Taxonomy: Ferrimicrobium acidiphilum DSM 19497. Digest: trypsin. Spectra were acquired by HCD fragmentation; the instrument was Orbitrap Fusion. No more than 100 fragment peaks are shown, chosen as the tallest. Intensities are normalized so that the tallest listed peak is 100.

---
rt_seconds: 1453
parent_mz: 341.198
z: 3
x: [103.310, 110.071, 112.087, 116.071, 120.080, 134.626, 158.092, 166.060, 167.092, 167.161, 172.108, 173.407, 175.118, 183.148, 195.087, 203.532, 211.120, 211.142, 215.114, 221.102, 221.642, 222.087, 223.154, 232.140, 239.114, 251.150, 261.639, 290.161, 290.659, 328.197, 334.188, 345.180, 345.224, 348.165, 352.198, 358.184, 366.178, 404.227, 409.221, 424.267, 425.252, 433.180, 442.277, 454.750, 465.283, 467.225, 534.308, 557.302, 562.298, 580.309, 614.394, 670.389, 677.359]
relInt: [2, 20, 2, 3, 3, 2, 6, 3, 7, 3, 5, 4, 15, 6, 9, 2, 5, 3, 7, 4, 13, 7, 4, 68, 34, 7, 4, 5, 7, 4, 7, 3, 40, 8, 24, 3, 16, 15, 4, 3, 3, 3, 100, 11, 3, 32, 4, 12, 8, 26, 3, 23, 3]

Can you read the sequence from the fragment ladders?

Precursor: m/z 341.198; charge: 3+; neutral mass: 1020.572 Da.

y series, C-terminal end first, starting from the mass of water plus a proton (19.018):
y1 175.118: +156.100 = R
y2 232.140: +57.022 = G
y3 345.224: +113.084 = L/I
y4 442.277: +97.053 = P
y5 557.302: +115.025 = D
y6 670.389: +113.087 = L/I
Delta (MH+ - last y): 351.19 = a gap (residues unknown)

b ladder (N-terminus first), start = proton (1.007):
b? 352.198: +351.191 = a gap (residues unknown)
b? 465.283: +113.085 = L/I
b? 580.309: +115.026 = D
b? 677.359: +97.050 = P
MH+ less water exceeds the last b ion by 326.21, corresponding to a gap (residues unknown)

Together the steps give (351.191 Da)LDPLGR, with each open stretch written as its mass. L is written for L/I.

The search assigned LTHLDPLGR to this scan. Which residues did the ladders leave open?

351.191 = LTH (calculated 351.191)
The whole peptide comes to 1020.572 Da, against 1020.572 measured.

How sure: 99%
Labelled peaks: {"y1": 175.118, "y2": 232.140, "y3": 345.224, "y4": 442.277, "y4(2+)": 221.642, "y5": 557.302, "y6": 670.389, "y7(2+)": 404.227, "y8(2+)": 454.750, "b3": 352.198, "b4": 465.283, "b5": 580.309, "b5(2+)": 290.659, "b6": 677.359, "y1-NH3": 158.092, "y2-NH3": 215.114, "y3-NH3": 328.197, "y4-H2O": 424.267, "y4-NH3": 425.252, "b3-H2O": 334.188, "b5-H2O": 562.298, "int PL-CO": 183.148, "int TH-CO": 211.120, "int PL": 211.142, "int TH-H2O": 221.102, "int HL-CO": 223.154, "int TH": 239.114, "int HL": 251.150, "int HLD": 366.178, "int THLD": 467.225, "immonium H": 110.071, "immonium R-NH3": 112.087}